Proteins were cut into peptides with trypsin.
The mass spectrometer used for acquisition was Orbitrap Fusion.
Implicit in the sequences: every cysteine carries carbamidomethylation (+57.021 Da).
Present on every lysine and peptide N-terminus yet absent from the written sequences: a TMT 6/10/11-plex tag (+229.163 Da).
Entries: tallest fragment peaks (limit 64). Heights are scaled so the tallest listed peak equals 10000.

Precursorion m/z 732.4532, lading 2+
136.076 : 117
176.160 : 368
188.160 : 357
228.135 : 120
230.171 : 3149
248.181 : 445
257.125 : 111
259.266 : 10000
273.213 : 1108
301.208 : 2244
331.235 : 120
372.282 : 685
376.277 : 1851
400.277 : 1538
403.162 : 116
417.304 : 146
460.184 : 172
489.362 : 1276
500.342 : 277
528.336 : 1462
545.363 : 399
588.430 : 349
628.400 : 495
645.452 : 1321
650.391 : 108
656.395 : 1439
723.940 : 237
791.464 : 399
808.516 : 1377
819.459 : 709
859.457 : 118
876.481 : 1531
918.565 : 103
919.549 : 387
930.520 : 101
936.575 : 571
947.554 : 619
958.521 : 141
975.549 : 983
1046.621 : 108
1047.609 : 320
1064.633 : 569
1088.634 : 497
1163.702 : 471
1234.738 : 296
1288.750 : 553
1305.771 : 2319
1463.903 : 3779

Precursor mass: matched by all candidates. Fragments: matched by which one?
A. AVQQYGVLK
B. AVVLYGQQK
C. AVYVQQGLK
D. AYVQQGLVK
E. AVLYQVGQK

(A)

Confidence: 0.99
Fragment ions:
| m/z | ion |
|---|---|
| 136.076 | Imm-Y |
| 228.135 | int(VQ) |
| 230.171 | cleaved tag |
| 257.125 | int(QQ) |
| 273.213 | a1 |
| 301.208 | b1 |
| 372.282 | a2 |
| 376.277 | y1 |
| 400.277 | b2 |
| 489.362 | y2 |
| 500.342 | a3 |
| 528.336 | b3 |
| 588.430 | y3 |
| 628.400 | a4 |
| 645.452 | y4 |
| 656.395 | b4 |
| 723.940 | precursor-NH3²⁺ |
| 791.464 | a5 |
| 808.516 | y5 |
| 819.459 | b5 |
| 859.457 | b6-NH3 |
| 876.481 | b6 |
| 919.549 | y6-NH3 |
| 936.575 | y6 |
| 947.554 | a7 |
| 958.521 | b7-NH3 |
| 975.549 | b7 |
| 1047.609 | y7-NH3 |
| 1064.633 | y7 |
| 1088.634 | b8 |
| 1163.702 | y8 |
| 1463.903 | precursor |